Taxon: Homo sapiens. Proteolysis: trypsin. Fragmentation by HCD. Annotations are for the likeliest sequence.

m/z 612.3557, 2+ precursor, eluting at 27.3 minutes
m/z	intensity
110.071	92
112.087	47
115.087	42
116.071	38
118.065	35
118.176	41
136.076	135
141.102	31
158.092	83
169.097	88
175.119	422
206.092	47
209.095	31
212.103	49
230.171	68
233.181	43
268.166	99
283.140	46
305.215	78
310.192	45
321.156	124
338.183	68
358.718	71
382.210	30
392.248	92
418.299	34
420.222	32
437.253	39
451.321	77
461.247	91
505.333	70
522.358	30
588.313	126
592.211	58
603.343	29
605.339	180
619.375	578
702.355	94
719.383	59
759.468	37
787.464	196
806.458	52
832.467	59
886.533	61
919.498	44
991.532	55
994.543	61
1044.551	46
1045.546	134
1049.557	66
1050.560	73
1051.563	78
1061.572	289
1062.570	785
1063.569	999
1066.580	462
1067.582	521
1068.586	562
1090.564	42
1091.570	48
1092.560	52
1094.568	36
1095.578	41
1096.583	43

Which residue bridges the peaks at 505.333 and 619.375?
Difference 114.042, in line with asparagine (N) (residue mass 114.043).

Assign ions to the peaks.
175.119 = y1, 338.183 = y2, 437.253 = y3, 605.339 = y5, 719.383 = y6, 832.467 = y7, 392.248 = b1, 505.333 = b2, 619.375 = b3, 787.464 = b5, 886.533 = b6, 158.092 = y1-17, 321.156 = y2-17, 420.222 = y3-17, 588.313 = y5-17, 702.355 = y6-17, 759.468 = a5, 268.166 = PAV internal, 283.140 = NPA internal, 382.210 = NPAV internal, 112.087 = immonium R-17, 136.076 = immonium Y, 305.215 = tag ion

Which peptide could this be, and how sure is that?
(tmtpro)-SLNPAVYR
Confidence: high

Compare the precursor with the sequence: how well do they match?
Theory gives m/z 612.3570; the error is then -2.1 ppm.

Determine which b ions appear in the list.
b1, b2, b3, b5 and b6.

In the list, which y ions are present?
y1, y2, y3, y5, y6 and y7.

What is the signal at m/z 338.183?
Peak at m/z 338.183, assigned y2: the last 2 residues (YR), charge 1+.